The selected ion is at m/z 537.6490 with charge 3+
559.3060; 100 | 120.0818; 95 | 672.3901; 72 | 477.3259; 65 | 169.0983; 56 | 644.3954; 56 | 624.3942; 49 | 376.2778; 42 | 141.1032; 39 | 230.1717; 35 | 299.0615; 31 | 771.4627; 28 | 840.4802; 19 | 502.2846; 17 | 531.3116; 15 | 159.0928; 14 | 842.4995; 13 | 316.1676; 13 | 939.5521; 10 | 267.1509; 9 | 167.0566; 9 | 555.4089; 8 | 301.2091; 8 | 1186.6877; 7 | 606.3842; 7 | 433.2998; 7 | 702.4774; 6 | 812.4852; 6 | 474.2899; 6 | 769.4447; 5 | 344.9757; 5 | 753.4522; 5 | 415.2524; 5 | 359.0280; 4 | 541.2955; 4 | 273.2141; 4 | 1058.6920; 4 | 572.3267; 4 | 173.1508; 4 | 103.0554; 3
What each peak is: 376.2778 is y1, 477.3259 is y2, 624.3942 is y3, 771.4627 is y4, 842.4995 is y5, 939.5521 is y6, 301.2091 is b1, 415.2524 is b3, 502.2846 is b4, 559.3060 is b5, 672.3901 is b6, 769.4447 is b7, 840.4802 is b8, 606.3842 is y3-H2O, 753.4522 is y4-H2O, 541.2955 is b5-H2O, 273.2141 is a1, 474.2899 is a4, 531.3116 is a5, 644.3954 is a6, 812.4852 is a8, 141.1032 is PA-CO internal, 169.0983 is PA internal, 316.1676 is PAF internal, 120.0818 is imm. F, 230.1717 is intact tag
Likeliest peptide: (+229.16)-AGGSGIPAFFTK(+229.16), high, 99%
Modifications: a TMT 6/10/11-plex tag on the N-terminus and a TMT 6/10/11-plex tag on K12
Explained intensity: 87%
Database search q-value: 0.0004
Species: Cupriavidus necator
Observed mass: 1609.925 Da
Order not shown by the fragments: none

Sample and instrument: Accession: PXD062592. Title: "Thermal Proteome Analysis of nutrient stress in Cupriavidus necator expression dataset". Material from Cupriavidus necator H16 was analysed. Recorded for this sample: strain: H16; material: cells. Peptides were generated by digestion with trypsin. Which instrument? Q Exactive. Where isotope peaks gave a fragment's charge, it was converted to its singly charged m/z.